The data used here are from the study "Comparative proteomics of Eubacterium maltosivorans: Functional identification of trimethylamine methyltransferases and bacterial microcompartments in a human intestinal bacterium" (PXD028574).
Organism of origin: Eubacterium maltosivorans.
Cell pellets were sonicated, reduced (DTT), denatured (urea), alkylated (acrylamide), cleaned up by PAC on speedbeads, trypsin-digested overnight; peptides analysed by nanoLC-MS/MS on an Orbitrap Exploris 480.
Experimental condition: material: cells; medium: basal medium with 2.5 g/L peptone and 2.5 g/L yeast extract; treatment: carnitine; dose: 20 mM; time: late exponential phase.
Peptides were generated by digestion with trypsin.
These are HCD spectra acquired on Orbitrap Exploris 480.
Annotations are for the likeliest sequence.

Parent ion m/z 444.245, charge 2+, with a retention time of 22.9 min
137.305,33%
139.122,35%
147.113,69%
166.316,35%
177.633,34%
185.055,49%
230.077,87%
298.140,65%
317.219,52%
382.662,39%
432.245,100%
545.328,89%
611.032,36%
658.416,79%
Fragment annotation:
432.25 → y4
545.33 → y5
230.08 → b2
658.42 → y6
147.11 → y1
317.22 → y3
Peptide call: DNLLDGIK, firm
Modified residues: none
Formula: C38H66N10O14
Calculated mass: 886.4760 Da
Protein: Amidophosphoribosyltransferase (CPZ25_004820, A0A2A5TA39)
Species: Eubacterium maltosivorans
Neutral mass: 886.475 Da
Order not fixed by the main ion series: D1-N2, G6-I7